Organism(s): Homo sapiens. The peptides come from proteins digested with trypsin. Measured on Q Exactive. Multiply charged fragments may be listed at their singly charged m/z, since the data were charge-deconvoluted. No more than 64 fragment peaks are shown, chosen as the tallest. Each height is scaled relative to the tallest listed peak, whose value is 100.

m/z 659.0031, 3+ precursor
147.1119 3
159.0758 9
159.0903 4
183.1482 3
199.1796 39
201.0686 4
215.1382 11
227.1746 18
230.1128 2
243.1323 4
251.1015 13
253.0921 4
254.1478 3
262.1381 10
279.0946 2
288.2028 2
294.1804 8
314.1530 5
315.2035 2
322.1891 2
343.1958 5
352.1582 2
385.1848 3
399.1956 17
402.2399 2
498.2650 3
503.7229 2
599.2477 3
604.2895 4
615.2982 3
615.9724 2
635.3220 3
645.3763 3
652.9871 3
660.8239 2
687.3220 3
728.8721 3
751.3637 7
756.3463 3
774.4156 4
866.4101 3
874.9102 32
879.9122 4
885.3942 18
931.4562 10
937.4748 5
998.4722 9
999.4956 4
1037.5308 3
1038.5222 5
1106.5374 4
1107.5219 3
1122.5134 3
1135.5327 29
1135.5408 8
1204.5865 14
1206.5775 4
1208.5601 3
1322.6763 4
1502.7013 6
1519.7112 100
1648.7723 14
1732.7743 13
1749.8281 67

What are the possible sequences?
1. ILTGAPCLAHLEEEVHDK (confidence 99%)

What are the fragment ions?
147.1119 is y1 | 159.0758 is internal-TG | 199.1796 is a2 | 201.0686 is internal-PC | 215.1382 is internal-LT | 227.1746 is b2 | 230.1128 is internal-TGA | 243.1323 is internal-LE | 253.0921 is internal-HD | 262.1381 is y2 | 314.1530 is y5++ | 343.1958 is internal-LTGA | 352.1582 is internal-VHD | 385.1848 is internal-APCL | 399.1956 is y3 | 498.2650 is y4 | 652.9871 is parent-H2O+++ | 751.3637 is y13-H2O++ | 756.3463 is y6 | 866.4101 is y16-NH3++ | 874.9102 is y16++ | 885.3942 is y7 | 931.4562 is y17++ | 998.4722 is y8 | 1135.5408 is y9 | 1206.5775 is y10 | 1502.7013 is y13-NH3 | 1519.7112 is y13

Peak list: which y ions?
y1, y2, y3, y4, y5, y6, y7, y8, y9, y10, y13, y16 and y17.

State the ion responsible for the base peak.
Identity of m/z 1519.7112: y13 - the last 13 residues (PCLAHLEEEVHDK), charge 1+.

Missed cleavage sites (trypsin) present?
Missed sites: 0.